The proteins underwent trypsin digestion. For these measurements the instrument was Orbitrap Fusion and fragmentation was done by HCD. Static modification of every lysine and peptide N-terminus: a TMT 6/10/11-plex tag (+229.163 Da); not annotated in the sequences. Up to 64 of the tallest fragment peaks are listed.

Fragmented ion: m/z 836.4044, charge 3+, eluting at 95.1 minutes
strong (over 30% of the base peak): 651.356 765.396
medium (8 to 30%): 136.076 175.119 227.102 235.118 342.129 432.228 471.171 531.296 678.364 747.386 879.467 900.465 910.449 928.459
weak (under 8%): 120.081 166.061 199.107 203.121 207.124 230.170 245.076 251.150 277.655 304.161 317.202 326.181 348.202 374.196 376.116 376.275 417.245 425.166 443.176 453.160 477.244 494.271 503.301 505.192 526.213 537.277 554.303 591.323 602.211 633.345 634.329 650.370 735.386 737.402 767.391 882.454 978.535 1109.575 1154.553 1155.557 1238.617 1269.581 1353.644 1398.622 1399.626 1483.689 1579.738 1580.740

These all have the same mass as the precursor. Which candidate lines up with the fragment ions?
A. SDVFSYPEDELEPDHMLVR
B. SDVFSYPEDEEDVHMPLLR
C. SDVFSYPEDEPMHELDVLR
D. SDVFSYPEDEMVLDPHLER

D, that is, SDVFSYPEDEMVLDPHLER.

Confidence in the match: 99%
Ion assignments: 651.356: y5 | 765.396: b5 | 747.386: b5-H2O | 342.129: internal-PED | 928.459: b6 | 678.364: b4 | 432.228: b2 | 531.296: b3 | 136.076: Imm-Y | 910.449: b6-H2O | 471.171: internal-PEDE | 900.465: a6 | 235.118: internal-PH | 879.467: y7 | 175.119: y1 | 227.102: internal-PE | 634.329: y5-NH3 | 737.402: a5 | 199.107: internal-PE-CO | 978.535: y8 | 230.170: whole tag | 326.181: y5++ | 417.245: y3 | 554.303: y4 | 120.081: Imm-F | 650.370: a4 | 1109.575: y9 | 245.076: internal-ED | 277.655: y4++ | 602.211: internal-PEDEM | 503.301: a3 | 1269.581: b9 | 1399.626: b10 13C | 477.244: internal-PHLE | 304.161: y2 | 1398.622: b10 | 1353.644: y11 | 348.202: internal-PHL | 1580.740: y13 13C | 1238.617: y10 | 207.124: internal-PH-CO | 251.150: internal-HL | 317.202: b1 | 537.277: y4-NH3 | 633.345: y5-H2O | 376.116: internal-DEM | 1155.557: b8 13C | 1154.553: b8 | 1579.738: y13 | 505.192: internal-YPED